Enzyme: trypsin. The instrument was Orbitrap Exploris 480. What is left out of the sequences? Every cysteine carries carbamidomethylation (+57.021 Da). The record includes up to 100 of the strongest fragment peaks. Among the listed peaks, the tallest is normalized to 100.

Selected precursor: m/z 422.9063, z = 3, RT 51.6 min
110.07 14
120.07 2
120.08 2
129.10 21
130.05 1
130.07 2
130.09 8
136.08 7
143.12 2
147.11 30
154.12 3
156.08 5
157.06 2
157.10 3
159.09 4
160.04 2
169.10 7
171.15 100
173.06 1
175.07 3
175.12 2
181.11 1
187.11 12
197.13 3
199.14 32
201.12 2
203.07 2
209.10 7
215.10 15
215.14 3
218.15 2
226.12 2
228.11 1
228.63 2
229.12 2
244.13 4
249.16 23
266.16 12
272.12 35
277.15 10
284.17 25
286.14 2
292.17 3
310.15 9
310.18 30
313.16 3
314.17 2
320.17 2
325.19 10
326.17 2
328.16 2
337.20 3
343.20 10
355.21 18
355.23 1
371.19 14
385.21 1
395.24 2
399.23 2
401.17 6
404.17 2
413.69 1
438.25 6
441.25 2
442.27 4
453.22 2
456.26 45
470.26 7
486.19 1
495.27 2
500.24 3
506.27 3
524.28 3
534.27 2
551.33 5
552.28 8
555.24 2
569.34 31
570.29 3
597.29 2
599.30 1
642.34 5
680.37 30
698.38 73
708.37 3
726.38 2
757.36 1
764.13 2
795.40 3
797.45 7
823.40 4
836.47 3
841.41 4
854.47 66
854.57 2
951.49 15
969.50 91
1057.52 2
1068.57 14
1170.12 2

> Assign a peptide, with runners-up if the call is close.
VVVDGVEITAHK, high, 99%

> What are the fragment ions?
[(110.07, "immonium H"), (129.10, "y1-H2O"), (130.09, "y1-NH3"), (147.11, "y1"), (157.10, "internal GV"), (171.15, "a2"), (173.06, "internal DG"), (181.11, "internal AH-CO"), (187.11, "internal VD-CO"), (197.13, "internal IT-H2O"), (199.14, "b2"), (201.12, "internal VE-CO"), (209.10, "internal AH"), (215.10, "internal VD"), (215.14, "internal IT"), (228.63, "y4++"), (229.12, "internal VE"), (266.16, "y2-H2O"), (272.12, "internal VDG"), (284.17, "y2"), (286.14, "internal GVE"), (310.15, "internal TAH"), (314.17, "internal VVD"), (337.20, "y3-H2O"), (355.21, "y3"), (371.19, "internal VVDG"), (399.23, "y7++"), (401.17, "internal DGVE"), (438.25, "y4-H2O"), (442.27, "a5"), (456.26, "y4"), (470.26, "b5"), (797.45, "y7"), (836.47, "y8-H2O"), (854.47, "y8"), (951.49, "y9-H2O"), (969.50, "y9"), (1068.57, "y10")]

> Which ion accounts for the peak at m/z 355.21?
mz=355.21; ion=y3; description=the last 3 residues (AHK), charge 1+

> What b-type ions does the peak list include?
b2 and b5.

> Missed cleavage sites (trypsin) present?
None.

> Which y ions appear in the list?
y1, y2, y3, y4, y7, y8, y9 and y10.